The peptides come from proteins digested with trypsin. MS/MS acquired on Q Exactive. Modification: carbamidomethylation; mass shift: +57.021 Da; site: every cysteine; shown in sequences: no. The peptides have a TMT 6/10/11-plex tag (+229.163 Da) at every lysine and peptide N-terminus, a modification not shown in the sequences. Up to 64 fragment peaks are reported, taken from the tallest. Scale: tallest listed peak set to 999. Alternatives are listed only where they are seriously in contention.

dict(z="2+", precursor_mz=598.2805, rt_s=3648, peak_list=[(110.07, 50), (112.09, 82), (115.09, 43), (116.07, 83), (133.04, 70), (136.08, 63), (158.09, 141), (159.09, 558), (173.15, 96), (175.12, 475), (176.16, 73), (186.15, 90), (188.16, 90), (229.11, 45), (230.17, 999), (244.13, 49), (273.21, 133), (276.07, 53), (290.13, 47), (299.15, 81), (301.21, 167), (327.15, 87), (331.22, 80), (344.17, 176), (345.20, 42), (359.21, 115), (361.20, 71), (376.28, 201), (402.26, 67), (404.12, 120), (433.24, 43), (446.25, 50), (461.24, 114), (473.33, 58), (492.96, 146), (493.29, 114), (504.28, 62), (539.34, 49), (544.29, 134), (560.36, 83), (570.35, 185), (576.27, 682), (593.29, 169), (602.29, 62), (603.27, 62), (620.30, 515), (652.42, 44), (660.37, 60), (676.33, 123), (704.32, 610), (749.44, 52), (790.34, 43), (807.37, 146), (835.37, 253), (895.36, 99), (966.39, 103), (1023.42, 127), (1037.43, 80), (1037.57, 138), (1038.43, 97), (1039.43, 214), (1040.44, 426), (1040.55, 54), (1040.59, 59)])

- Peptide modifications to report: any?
  Modifications to report: none.

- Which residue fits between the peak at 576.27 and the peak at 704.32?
  A residue mass of 128.06, that of glutamine (Q), matches the observed gap of 128.05.

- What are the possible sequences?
  ACDQMWR, near certain, 99%

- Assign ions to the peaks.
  [(112.09, "imm. R-NH3"), (133.04, "imm. C(cam)"), (158.09, "y1-NH3"), (159.09, "imm. W"), (175.12, "y1"), (230.17, "tag ion"), (273.21, "a1"), (276.07, "int(CD)"), (301.21, "b1"), (344.17, "y2-NH3"), (361.20, "y2"), (404.12, "int(CDQ)"), (433.24, "a2"), (461.24, "b2"), (576.27, "b3"), (602.29, "y4-H2O"), (603.27, "y4-NH3"), (620.30, "y4"), (676.33, "a4"), (704.32, "b4"), (807.37, "a5"), (835.37, "b5"), (895.36, "y6")]

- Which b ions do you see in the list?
  b1, b2, b3, b4 and b5.

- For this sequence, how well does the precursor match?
  The theoretical value, m/z 598.2811, yields a relative error of -1.0 ppm.

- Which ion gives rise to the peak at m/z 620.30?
  At m/z 620.30: y4, corresponding to the last 4 residues (QMWR), charge 1+.